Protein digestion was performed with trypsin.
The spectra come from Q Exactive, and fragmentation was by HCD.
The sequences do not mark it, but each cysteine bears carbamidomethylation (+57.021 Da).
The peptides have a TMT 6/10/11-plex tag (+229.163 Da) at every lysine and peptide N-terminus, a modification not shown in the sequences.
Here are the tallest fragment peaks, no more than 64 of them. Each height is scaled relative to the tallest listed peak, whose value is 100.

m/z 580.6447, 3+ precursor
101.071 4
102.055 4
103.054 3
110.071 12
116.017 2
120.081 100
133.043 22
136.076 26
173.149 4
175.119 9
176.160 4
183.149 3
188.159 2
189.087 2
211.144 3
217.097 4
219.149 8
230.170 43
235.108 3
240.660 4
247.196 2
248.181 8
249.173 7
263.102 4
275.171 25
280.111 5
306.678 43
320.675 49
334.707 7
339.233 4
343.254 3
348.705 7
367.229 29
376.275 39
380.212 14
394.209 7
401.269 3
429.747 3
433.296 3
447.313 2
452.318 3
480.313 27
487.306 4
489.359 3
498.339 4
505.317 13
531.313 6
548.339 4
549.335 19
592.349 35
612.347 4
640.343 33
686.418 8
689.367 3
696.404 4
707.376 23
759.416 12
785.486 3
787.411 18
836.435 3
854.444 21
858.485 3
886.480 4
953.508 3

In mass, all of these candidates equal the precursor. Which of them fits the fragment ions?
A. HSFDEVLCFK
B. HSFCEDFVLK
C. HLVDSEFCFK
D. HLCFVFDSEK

D. Looking at matched b and y ions, we get 2 for A, 3 for B, 4 for C and 14 for D.

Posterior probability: 99%
Interpreted peaks:
- 102.055: imm. E
- 110.071: imm. H
- 120.081: imm. F
- 133.043: imm. C(cam)
- 230.170: intact tag
- 235.108: FD-CO internal
- 240.660: b(2)^2
- 263.102: FD internal
- 320.675: b(3)^2
- 339.233: a(1)
- 367.229: b(1)
- 376.275: y(1)
- 394.209: b(4)^2
- 452.318: a(2)
- 480.313: b(2)
- 487.306: y(2)-H2O
- 505.317: y(2)
- 592.349: y(3)
- 612.347: a(3)
- 640.343: b(3)
- 689.367: y(4)-H2O
- 707.376: y(4)
- 759.416: a(4)
- 787.411: b(4)
- 836.435: y(5)-H2O
- 854.444: y(5)
- 858.485: a(5)
- 886.480: b(5)
- 953.508: y(6)